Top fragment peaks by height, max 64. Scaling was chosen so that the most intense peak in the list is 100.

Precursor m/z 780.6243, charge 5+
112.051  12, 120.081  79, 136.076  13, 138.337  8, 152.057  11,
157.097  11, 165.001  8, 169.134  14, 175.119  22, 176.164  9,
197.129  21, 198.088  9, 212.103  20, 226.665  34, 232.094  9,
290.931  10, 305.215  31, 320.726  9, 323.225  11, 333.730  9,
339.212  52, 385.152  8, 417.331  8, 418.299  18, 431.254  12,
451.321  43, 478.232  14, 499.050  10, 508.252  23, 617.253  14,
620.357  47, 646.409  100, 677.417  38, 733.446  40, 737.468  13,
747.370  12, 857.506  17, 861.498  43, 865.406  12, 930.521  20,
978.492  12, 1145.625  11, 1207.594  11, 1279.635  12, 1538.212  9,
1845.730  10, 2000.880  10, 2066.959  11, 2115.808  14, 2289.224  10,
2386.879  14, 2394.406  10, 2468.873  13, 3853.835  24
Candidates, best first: {"(+304.21)-ILDPNTGEPAPVLSSPPPADVSTFLAFPSPEK(+304.21)": "60%"}
Interpreted peaks: 120.081 immonium F; 305.215 whole tag; 339.212 y3++; 418.299 b1; 431.254 y5++; 451.321 y1; 478.232 int(PPPAD); 646.409 b3; 677.417 y3; 857.506 b5; 861.498 y5

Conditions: Sample origin: Homo sapiens. The sample: strain: LNCaP; material: nuclear lysate. Enzymatic digestion was performed using trypsin. Acquisition: HCD on Orbitrap Exploris 480.